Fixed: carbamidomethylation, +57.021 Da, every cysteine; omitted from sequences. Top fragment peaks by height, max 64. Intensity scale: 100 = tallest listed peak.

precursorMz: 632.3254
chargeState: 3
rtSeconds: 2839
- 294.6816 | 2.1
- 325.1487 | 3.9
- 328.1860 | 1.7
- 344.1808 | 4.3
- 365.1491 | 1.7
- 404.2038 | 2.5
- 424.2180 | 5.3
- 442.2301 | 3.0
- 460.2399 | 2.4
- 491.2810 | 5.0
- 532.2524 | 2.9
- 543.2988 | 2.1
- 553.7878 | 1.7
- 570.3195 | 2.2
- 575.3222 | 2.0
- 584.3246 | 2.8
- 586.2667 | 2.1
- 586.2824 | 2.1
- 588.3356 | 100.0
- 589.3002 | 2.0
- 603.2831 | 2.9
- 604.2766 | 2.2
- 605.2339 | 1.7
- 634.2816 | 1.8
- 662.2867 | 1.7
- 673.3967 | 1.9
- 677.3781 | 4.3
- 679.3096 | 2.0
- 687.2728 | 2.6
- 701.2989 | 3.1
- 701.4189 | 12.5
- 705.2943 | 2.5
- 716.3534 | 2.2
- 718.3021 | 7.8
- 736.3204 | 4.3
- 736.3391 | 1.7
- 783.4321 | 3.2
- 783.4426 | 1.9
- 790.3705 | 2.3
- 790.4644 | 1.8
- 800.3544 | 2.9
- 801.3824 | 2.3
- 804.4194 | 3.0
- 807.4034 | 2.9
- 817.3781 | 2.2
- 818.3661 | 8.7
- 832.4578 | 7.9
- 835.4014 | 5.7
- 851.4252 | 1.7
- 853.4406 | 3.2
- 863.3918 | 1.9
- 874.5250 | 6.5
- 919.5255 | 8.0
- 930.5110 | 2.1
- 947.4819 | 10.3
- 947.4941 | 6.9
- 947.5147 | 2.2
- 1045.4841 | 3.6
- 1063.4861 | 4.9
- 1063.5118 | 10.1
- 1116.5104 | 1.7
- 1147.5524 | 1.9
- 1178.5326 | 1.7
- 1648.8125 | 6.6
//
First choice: ISYNNSGVLDMIPGSTVK
Certainty: probable, 90%
Alternatives: n/a
Modified residues: none
Calculated mass: 1893.9506 Da
Error: +2.0 ppm
Intensity explained: 59%
Backbone bonds with an ion: 8 of 17
Neutral mass: 1893.954 Da
Order taken from the database: I1-S6, G14-K18
Peaks accounted for:
491.2810: y5
588.3356: y6 +P
701.4189: y7 +I
832.4578: y8 +M
947.4819: y9 +D
679.3096: b6
736.3204: b7 +G
835.4014: b8 +V
1063.5118: b10 +LD
570.3195: y6-H2O
662.2867: b6-NH3
718.3021: b7-H2O
817.3781: b8-H2O
818.3661: b8-NH3
1045.4841: b10-H2O
807.4034: a8
328.1860: internal-VLD
442.2301: internal-PGSTV

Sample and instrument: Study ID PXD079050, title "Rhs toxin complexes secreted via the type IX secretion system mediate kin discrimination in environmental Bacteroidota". Origin (species): Chryseobacterium nematophagum. Sample details: material: culture supernatant (secreted proteins); genotype: wild type; time: overnight culture; extract: TCA precipitation. Proteins were cut into peptides with trypsin. Measured on timsTOF HT.